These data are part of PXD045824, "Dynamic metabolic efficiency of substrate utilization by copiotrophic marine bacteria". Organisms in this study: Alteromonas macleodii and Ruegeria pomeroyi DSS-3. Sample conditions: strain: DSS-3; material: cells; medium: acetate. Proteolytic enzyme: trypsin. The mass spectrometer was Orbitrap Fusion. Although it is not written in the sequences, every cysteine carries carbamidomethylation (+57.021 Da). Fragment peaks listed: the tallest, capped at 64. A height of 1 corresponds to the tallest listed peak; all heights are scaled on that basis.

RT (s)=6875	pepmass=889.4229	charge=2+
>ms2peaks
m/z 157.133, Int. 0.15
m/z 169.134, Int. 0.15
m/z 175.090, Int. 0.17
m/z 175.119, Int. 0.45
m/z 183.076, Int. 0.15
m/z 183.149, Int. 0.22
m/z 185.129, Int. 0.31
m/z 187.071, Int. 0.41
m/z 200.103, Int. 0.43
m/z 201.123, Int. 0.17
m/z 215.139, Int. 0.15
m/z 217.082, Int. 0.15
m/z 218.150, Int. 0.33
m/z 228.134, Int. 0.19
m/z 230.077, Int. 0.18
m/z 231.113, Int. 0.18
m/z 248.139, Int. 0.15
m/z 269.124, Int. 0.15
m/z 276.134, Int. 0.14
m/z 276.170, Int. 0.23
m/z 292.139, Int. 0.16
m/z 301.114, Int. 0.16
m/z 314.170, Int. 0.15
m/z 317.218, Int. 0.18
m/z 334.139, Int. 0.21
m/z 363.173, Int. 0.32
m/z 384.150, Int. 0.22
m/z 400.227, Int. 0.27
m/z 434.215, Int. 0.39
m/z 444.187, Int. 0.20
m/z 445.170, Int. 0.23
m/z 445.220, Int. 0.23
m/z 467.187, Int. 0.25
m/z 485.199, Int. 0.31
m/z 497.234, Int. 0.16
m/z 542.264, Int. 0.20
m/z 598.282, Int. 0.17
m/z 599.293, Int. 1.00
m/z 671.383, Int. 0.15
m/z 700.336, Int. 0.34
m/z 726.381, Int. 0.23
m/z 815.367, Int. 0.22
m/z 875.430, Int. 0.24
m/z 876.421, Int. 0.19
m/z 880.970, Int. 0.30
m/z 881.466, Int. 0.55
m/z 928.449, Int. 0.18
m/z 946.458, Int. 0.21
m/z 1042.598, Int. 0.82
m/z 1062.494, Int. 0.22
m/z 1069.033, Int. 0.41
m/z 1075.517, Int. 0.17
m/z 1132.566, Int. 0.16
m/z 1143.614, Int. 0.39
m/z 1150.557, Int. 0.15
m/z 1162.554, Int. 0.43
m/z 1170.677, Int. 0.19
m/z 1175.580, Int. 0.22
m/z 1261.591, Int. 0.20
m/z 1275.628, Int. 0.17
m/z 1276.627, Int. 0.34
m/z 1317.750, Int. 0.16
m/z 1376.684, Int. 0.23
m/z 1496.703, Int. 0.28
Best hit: TDGGATLSFLDTPGHAAF - confident, 99%
Calculated mass: 1776.8319 Da
Intensity explained: 29%
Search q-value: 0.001
Observed mass: 1776.831 Da
Specificity: one end was not made by the enzyme
Residues whose order the peaks leave open: T1-D2, G3-A5, P13-G14, H15-F18
Annotated peaks:
217.082	b2
230.077	internal DGG
292.139	internal PGH
301.114	internal DGGA
384.150	b5-H2O
434.215	internal PGHAA
445.220	y4
485.199	b6-H2O
598.282	b7-H2O
599.293	y6
700.336	y7
815.367	y8
928.449	y9
1075.517	y10
1162.554	y11
1275.628	y12
1376.684	y13